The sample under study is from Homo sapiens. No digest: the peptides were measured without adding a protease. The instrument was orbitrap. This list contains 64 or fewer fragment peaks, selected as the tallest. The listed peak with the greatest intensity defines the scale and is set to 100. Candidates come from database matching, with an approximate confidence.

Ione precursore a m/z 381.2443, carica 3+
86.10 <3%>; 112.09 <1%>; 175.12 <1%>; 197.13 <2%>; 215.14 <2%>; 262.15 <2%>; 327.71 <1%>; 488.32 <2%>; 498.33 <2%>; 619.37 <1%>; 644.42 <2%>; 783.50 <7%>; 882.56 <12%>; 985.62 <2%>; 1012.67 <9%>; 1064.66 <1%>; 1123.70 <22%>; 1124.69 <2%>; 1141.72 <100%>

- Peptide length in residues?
  9 amino acid residues.

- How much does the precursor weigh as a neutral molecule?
  A neutral mass of 1140.711 Da follows from (m/z − 1.00728) × 3.

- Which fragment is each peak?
  1141.72 p; 882.56 y7-17; 1012.67 y8; 783.50 y6-17; 86.10 immonium L/I; 498.33 y8-17^2; 215.14 a2; 488.32 y4; 262.15 y2; 644.42 y5; 327.71 b5^2; 112.09 immonium R-17; 175.12 y1

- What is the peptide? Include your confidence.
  {"ELVRRILSR": 0.99}

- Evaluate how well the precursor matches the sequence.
  Compared with the calculated m/z (381.2437), the error amounts to +1.7 ppm.

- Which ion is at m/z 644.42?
  The identity of the m/z 644.42 peak is y5: the last 5 residues (RILSR), charge 1+.

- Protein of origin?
  Cancer/testis antigen 2 (CTAG2, O75638), residues 103 to 111.

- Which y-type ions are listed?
  y1, y2, y4, y5 and y8.